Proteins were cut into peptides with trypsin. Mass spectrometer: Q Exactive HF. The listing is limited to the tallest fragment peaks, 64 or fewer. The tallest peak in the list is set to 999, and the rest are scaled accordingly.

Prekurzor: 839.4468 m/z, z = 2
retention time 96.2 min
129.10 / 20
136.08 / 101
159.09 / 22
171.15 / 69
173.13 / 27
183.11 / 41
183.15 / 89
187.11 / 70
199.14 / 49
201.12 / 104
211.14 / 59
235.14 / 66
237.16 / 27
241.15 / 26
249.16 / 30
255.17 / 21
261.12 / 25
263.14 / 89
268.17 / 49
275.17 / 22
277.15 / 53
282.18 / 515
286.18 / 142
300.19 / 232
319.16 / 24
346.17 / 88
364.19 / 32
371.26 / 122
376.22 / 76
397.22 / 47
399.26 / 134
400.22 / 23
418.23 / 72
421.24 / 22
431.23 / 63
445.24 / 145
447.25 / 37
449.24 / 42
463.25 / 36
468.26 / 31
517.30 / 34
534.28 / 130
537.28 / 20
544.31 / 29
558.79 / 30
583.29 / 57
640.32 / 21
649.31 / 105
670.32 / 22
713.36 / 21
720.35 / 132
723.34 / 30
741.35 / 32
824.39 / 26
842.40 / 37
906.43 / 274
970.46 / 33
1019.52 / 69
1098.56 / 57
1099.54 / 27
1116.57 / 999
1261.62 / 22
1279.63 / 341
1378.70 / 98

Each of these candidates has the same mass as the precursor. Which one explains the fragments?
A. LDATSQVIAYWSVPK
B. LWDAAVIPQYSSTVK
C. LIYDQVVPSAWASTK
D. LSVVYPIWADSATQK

Candidate D.

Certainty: 99%
What each peak is:
275.17 y2
376.22 y3
447.25 y4
649.31 y6
720.35 y7
906.43 y8
1019.52 y9
1116.57 y10
558.79 y10 2+
1279.63 y11
640.32 y11 2+
1378.70 y12
201.12 b2
300.19 b3
399.26 b4
129.10 y1-H2O
1098.56 y10-H2O
1099.54 y10-NH3
1261.62 y11-H2O
183.11 b2-H2O
282.18 b3-H2O
544.31 b5-H2O
173.13 a2
371.26 a4
171.15 VV-CO internal
183.15 PI-CO internal
187.11 SV internal
199.14 VV internal
211.14 PI internal
235.14 VY-CO internal
261.12 YP internal
263.14 VY internal
268.17 SVV-H2O internal
286.18 SVV internal
397.22 PIW internal
449.24 SVVY internal
468.26 PIWA internal
583.29 PIWAD internal
670.32 PIWADS internal
136.08 imm Y
159.09 imm W